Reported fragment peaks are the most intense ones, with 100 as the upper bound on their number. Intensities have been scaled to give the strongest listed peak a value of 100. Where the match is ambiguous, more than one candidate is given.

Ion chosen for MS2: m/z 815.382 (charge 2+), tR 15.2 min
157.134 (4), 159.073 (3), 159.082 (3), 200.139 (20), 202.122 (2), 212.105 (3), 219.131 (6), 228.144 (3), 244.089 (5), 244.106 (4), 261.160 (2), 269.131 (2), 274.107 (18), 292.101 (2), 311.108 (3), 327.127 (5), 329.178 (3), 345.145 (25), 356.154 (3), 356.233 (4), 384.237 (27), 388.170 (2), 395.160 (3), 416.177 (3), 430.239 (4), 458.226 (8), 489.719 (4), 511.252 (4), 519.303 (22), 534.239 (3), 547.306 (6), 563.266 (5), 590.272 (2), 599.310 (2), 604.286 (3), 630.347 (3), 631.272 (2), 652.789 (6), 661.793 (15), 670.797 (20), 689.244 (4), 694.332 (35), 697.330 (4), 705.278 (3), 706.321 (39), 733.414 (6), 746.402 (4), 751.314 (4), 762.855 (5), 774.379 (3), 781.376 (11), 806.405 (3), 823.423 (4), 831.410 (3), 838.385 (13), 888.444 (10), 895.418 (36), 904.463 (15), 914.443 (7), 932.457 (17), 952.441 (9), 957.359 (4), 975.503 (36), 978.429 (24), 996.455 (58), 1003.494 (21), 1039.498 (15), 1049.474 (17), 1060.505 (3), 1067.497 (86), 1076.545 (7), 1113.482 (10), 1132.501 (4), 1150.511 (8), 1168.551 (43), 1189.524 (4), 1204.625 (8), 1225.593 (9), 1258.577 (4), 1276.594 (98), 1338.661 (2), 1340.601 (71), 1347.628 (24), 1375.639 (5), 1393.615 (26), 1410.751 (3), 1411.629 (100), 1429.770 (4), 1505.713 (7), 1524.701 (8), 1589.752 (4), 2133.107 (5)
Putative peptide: NIRYM[+15.9949]SGGTATGDAIS
Confidence: very high, 99%
Not ruled out: -
PTMs: oxidation on M5; Formula: C66H108N20O26S; Share of listed intensity explained: 73%; Backbone bonds with an ion: 12 of 15; Protein's organism: Homo sapiens; Precursor neutral mass: 1628.749 Da
Explained peaks: a2 (200.139) | y2 (219.131) | YM[+15.9949] internal (311.108) | b3 (384.237) | b9-H2O++ (489.719) | a4 (519.303) | b4 (547.306) | y6 (563.266) | b12-H2O++ (604.286) | b13-H2O++ (661.793) | b13++ (670.797) | b5 (694.332) | b14++ (706.321) | b15++ (762.855) | b6 (781.376) | b8-CH4SO (831.410) | b7 (838.385) | b8 (895.418) | b9-CH4SO (932.457) | b9-H2O (978.429) | b9 (996.455) | b10-CH4SO (1003.494) | a10 (1039.498) | b10-H2O (1049.474) | b10 (1067.497) | b11-H2O (1150.511) | b11 (1168.551) | b13-CH4SO (1276.594) | b13 (1340.601) | b14-CH4SO (1347.628) | b14-H2O (1393.615) | b14 (1411.629) | b15 (1524.701)

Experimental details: Source species: Homo sapiens. The sample: run type: fraction series; strain: IHW09043; material: HLA-homozygous B lymphoblastoid cells; medium: RPMI with 15% fetal bovine serum and sodium pyruvate; extract: HLA-DQ-bound peptides (SPVL3 antibody affinity eluate); fraction: RP-HPLC fraction 19. The workflow contained no protease digestion step. Tandem mass spectra were obtained on TripleTOF 5600.